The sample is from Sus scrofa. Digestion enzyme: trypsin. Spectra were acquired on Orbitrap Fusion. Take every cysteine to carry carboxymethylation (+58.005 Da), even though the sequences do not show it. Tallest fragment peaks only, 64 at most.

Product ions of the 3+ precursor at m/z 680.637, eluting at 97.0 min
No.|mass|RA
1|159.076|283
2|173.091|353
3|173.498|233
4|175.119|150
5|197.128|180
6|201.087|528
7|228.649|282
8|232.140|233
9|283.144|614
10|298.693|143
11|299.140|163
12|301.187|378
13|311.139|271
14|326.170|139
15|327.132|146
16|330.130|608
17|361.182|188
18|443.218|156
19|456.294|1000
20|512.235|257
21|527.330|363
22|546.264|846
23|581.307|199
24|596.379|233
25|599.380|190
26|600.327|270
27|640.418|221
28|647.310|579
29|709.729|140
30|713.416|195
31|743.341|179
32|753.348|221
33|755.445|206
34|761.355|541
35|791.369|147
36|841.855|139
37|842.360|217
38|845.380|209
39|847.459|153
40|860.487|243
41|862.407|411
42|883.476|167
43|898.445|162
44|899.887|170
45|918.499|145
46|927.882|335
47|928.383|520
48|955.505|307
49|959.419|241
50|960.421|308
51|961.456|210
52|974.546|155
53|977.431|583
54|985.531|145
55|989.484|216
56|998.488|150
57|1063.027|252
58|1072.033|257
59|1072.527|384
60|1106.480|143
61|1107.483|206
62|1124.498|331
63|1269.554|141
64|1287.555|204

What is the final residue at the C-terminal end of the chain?
Residue: arginine (R).

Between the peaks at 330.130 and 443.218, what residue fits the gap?
The distance between the peaks is 113.088, which fits the residue mass of leucine or isoleucine (L/I), 113.084.

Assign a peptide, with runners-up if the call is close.
AEEIFYYFDTNTGQEGR (prob. 99%)

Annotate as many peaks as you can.
173.091 -> a2; 175.119 -> y1; 201.087 -> b2; 232.140 -> y2; 330.130 -> b3; 361.182 -> y3; 443.218 -> b4; 546.264 -> y5; 647.310 -> y6; 743.341 -> y7-H2O; 753.348 -> b6; 761.355 -> y7; 845.380 -> y8-NH3; 862.407 -> y8; 959.419 -> y9-H2O; 977.431 -> y9; 1106.480 -> y10-H2O; 1107.483 -> y10-NH3; 1124.498 -> y10; 1269.554 -> y11-H2O; 1287.555 -> y11